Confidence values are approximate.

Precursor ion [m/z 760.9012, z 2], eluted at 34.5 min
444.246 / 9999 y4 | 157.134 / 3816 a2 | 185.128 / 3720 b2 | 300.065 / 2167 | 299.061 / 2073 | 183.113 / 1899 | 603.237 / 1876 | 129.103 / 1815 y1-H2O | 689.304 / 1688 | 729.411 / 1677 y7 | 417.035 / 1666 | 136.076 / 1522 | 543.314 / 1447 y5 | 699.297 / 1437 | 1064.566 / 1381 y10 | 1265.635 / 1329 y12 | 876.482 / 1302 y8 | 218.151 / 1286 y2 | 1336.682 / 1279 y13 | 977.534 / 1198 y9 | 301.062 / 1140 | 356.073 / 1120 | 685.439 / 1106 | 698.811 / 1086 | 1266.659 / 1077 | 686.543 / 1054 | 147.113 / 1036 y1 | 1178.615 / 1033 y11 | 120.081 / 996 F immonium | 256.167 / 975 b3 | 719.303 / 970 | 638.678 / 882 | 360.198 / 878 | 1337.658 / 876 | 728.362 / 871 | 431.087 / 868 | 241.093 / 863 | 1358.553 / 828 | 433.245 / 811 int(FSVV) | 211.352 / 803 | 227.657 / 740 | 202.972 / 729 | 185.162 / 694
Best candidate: ALASNSTFSVVPEAK
Match probability: 0.99
Formula: C67H109N17O23
Monoisotopic mass: 1519.7882 Da
Precursor mass error: -0.2 ppm
Bond coverage: 11 of 14
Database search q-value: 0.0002

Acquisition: The digesting enzyme was trypsin. Measured on LTQ Orbitrap Elite (HCD).